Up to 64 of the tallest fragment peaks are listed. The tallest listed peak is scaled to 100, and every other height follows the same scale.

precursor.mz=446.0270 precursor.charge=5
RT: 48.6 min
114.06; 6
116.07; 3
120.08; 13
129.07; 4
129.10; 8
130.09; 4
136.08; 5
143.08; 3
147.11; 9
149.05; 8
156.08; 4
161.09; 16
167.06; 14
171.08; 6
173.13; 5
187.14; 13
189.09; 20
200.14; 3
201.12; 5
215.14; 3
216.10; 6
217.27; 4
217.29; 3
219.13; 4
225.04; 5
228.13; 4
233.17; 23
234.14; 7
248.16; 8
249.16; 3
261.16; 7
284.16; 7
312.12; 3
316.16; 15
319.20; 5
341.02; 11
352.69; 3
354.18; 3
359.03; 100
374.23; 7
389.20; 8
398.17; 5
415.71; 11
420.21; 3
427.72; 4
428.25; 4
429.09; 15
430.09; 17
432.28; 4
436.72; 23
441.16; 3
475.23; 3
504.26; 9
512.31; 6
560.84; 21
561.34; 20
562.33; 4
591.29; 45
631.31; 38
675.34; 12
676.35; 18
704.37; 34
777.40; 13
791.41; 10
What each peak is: -
Rank 1: not identified

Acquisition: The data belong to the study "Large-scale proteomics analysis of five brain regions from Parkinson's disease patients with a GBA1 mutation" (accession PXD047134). Source species: Homo sapiens. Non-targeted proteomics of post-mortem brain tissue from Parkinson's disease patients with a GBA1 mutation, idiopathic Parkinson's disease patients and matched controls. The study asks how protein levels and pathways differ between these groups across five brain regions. Tissue lysed in 5% SDS, S-Trap digestion with trypsin, nanoUPLC C18 (T3 HSS) 150 min gradient, Q Exactive HFX, data-dependent acquisition Top20. Proteolysis: trypsin. The method of fragmentation was HCD.